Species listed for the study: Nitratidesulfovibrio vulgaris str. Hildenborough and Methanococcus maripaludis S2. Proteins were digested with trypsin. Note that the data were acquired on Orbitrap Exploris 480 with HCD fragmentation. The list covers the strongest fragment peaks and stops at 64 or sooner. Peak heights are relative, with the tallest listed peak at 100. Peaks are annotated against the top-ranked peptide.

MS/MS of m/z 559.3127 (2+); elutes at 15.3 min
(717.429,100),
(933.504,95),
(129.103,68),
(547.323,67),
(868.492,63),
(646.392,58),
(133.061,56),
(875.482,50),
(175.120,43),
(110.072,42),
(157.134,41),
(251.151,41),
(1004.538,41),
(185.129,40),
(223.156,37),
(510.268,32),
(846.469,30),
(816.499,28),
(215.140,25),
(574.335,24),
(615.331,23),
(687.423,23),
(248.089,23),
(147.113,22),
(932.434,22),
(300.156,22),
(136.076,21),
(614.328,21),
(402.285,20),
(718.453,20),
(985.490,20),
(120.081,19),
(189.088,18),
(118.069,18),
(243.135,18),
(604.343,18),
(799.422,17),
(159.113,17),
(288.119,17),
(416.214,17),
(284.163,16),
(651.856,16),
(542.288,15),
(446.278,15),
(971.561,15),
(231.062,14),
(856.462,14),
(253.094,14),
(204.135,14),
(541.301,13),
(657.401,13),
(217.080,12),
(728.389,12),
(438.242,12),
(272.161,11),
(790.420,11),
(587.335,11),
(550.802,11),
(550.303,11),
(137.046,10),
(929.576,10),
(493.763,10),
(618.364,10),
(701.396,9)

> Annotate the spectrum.
- 175.12: y1
- 446.28: y4
- 547.32: y5
- 646.39: y6
- 717.43: y7
- 846.47: y8
- 933.50: y9
- 1004.54: y10
- 185.13: b2
- 272.16: b3
- 157.13: a2
- 550.80: p-NH3^2
- 288.12: internal ASE
- 300.16: internal EAV

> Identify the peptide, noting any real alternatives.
{"LASEAVTTAVR": "highly likely"}

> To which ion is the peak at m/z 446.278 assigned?
The peak at m/z 446.278 is assigned to y4, which represents the last 4 residues (TAVR), charge 1+.

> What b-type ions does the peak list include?
b2 and b3.

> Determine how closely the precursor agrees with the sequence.
Compared with the calculated m/z (559.3142), the error amounts to -2.7 ppm.

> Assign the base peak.
The signal at m/z 717.429 corresponds to y7, namely the last 7 residues (AVTTAVR), charge 1+.